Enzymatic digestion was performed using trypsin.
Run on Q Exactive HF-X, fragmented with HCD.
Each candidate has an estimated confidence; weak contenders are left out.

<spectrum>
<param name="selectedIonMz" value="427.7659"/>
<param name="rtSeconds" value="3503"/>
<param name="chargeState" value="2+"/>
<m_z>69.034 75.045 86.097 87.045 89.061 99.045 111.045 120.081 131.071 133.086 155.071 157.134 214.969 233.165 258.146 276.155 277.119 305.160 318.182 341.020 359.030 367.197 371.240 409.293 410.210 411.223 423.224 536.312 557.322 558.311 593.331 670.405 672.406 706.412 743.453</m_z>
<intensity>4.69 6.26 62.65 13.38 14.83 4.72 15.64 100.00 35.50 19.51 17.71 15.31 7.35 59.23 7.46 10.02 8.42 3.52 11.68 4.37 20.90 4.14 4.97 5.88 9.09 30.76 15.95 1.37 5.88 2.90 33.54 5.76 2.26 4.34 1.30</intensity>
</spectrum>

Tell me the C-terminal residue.
Arginine, i.e. R.

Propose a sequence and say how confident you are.
AILWVPR [0.95]

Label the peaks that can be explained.
86.097 imm. L/I, 157.134 a2, 371.240 y3, 557.322 y4, 670.405 y5
Likely interfering peptide: FIGIFEK (2+, m/z 427.24): 276.155 y2, 318.182 b3, 423.224 y3, 593.331 y5, 706.412 y6